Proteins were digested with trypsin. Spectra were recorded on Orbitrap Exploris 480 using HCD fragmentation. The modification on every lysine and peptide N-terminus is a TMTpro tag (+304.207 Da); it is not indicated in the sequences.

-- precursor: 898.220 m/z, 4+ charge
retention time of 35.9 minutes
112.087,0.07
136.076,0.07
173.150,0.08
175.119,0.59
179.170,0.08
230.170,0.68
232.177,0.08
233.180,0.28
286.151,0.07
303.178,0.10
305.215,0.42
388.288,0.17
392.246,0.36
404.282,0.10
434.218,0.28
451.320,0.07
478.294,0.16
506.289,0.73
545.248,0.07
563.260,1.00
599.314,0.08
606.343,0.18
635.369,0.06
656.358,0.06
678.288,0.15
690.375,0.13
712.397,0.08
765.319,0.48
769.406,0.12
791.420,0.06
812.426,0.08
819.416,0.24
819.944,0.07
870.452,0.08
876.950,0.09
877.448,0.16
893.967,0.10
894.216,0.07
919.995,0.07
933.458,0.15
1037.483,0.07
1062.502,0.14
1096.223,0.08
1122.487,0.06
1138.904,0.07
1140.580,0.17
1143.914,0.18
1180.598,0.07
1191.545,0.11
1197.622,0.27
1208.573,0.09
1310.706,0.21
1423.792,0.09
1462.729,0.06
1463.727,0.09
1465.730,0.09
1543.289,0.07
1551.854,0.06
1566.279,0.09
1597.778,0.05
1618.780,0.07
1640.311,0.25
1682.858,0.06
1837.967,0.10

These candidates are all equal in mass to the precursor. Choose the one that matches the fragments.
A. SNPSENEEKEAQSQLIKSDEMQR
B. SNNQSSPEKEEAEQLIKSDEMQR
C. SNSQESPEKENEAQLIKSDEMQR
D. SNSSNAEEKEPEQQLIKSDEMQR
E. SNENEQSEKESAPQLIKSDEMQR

Choose A, SNPSENEEKEAQSQLIKSDEMQR.

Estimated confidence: 99%
Ions assigned:
563.260,y4
506.289,b2
175.119,y1
765.319,y6
305.215,tag ion
392.246,b1
434.218,y3
1197.622,y7
819.416,b5
1310.706,y8
1140.580,b15++
478.294,a2
877.448,b10++ isotope
933.458,b6
678.288,y5
1062.502,b7
690.375,b4
1191.545,b8
303.178,y2
893.967,precursor-NH3++++
1837.967,y13
1423.792,y9
876.950,b10++
599.314,y7++
812.426,b9++
712.397,y9++
112.087,imm(R-NH3)
894.216,precursor-NH3++++ isotope
1180.598,y7-NH3
286.151,y2-NH3
545.248,y4-H2O
819.944,y11++
635.369,int. KSD
1551.854,y10
791.420,a5